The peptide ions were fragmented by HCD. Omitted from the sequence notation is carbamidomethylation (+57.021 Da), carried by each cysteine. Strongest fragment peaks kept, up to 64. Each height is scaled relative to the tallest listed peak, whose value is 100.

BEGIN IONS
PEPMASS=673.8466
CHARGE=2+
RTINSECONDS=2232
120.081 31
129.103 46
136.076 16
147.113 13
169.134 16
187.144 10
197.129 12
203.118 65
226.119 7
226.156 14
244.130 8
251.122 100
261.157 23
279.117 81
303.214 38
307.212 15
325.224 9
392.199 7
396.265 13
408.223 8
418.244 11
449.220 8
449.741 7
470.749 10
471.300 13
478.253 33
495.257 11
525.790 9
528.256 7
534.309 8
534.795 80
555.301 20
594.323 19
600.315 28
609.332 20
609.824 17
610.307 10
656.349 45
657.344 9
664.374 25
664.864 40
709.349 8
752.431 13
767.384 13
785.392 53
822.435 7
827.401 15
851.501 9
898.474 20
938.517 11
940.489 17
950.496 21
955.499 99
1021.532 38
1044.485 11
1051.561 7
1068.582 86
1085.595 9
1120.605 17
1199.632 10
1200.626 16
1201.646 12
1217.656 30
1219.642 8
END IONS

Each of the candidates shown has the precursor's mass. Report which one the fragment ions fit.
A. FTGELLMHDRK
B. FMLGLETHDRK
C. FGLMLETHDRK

Best fit: B

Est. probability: 99%
Marked peaks:
immonium F 120.08
y1-H2O 129.10
y1 147.11
a2 251.12
b2 279.12
y2 303.21
b3 392.20
y3 418.24
b4 449.22
y7 2+ 449.74
y8 2+ 478.25
y9-H2O 2+ 525.79
y9 2+ 534.80
y4 555.30
y10 2+ 600.32
y5 656.35
y6-H2O 767.38
y6 785.39
y7 898.47
y8 955.50
b9 1044.49
y9-NH3 1051.56
y9 1068.58
y10 1199.63
Likely co-fragmented peptide: KPVAGALDVSFNK (2+), giving b2 226.16, y2 261.16, b3 325.22, y3 408.22, y4 495.26, y5 594.32, y6 709.35, b8 752.43, y7 822.44, b9 851.50, y9 950.50, y10 1021.53, b11 1085.60, y11 1120.61, y12 1217.66